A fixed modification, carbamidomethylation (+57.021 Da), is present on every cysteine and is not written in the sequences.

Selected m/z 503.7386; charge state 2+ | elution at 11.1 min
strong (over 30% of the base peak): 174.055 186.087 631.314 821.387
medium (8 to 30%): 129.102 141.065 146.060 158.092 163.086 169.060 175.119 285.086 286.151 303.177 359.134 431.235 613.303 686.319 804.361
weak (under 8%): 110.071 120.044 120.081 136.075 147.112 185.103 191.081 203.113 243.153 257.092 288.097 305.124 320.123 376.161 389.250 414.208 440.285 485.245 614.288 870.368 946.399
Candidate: ANW[Trp->Kynurenin]EAQQR
Chance of being right: 90%
Not ruled out: none found
Modified residues: oxidation to kynurenine on W3; Chemical formula: C41H63N15O15; Error: -0.2 ppm; Matched intensity: 67%; Bonds covered: 5 of 7; Source protein: Septin-7 (SEPTIN7, Q16181); Location: 409-416; Taxon: Homo sapiens; Order taken from the database: A1-N2, E4-A5
Explained peaks: y1 at 175.119, y2 at 303.177, y3 at 431.235, y5 at 631.314, y6 at 821.387, b2 at 186.087, b3 at 376.161, y2-NH3 at 286.151, y3-NH3 at 414.208, y4-NH3 at 485.245, y5-H2O at 613.303, y5-NH3 at 614.288, y6-NH3 at 804.361, b2-NH3 at 169.060, b3-NH3 at 359.134, a2 at 158.092, internal-NW[Trp->Kynurenin] at 305.124, internal-W[Trp->Kynurenin]E at 320.123

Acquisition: Species sampled: Homo sapiens. Sample details: material: right atrium biopsy; clinical group: mitral valve regurgitation; fraction: 12. Proteins were digested with trypsin. Instrument: Q Exactive, HCD.